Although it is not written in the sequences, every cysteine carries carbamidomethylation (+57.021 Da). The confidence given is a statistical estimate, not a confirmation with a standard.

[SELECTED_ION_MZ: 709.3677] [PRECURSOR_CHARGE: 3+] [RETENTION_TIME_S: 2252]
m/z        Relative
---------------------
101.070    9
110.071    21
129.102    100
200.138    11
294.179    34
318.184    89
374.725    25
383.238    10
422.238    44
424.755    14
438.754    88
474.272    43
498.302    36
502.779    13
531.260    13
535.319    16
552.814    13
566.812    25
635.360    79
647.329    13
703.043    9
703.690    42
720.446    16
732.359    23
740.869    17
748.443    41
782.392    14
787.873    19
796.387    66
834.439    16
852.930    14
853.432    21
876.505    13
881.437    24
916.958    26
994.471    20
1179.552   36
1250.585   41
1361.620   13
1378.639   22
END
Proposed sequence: REIVHLQAGQCGNQIGAKF
Chance of being right: 0.50
Close rivals: REIVHIQAGQCGNQIGAKF 0.50
These differ only by I and L, which have the same mass.
Neutral mass: 2125.081 Da
Explained peaks (best match):
294.179,y2
422.238,y4
535.319,y5
834.439,y8
994.471,y9
1179.552,y11
1250.585,y12
1378.639,y13
498.302,b4
635.360,b5
318.184,b5(2+)
748.443,b6
374.725,b6(2+)
876.505,b7
438.754,b7(2+)
474.272,b8(2+)
502.779,b9(2+)
566.812,b10(2+)
732.359,b13(2+)
796.387,b14(2+)
852.930,b15(2+)
881.437,b16(2+)
916.958,b17(2+)
1361.620,y13-NH3
787.873,b14-NH3(2+)
720.446,a6
703.690,parent-NH3(3+)
200.138,int(AK)
101.070,immonium Q
110.071,immonium H
853.432,b15(2+) M+1

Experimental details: The biological material was derived from Homo sapiens. Fragmentation mode: HCD.